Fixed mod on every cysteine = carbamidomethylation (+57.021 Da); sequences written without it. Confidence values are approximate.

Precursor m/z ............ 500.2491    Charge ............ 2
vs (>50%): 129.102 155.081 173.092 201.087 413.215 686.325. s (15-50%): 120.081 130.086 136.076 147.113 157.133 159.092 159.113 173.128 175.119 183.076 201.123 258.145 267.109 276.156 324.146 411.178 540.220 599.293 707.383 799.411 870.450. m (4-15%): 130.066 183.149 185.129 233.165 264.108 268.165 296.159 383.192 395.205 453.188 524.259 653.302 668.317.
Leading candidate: EALSWHEK
ID confidence: 0.99
Formula: C45H66N12O14
Theoretical neutral mass: 998.4821 Da
Share of listed intensity explained: 79%
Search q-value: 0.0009
Interpreted peaks:
ion	m/z
a2	173.092
y5	686.325
y1-18	129.102
y3	413.215
b2	201.087
HE internal	267.109
b2-18	183.076
SWH internal	411.178
y4	599.293
y1	147.113
y6	799.411
imm. W	159.092
y1-17	130.086
y7	870.450
AL-28 internal	157.133
y2-18	258.145
y2	276.156
WH internal	324.146
SWHE internal	540.220
LS-28 internal	173.128
LS internal	201.123
b3-18	296.159
b4-18	383.192
AL internal	185.129
LSWH internal	524.259
y3-18	395.205
WHE internal	453.188
y5-18	668.317

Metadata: The proteins were cleaved with trypsin. Mass spectrometer: Q Exactive HF. Fragmentation method: HCD.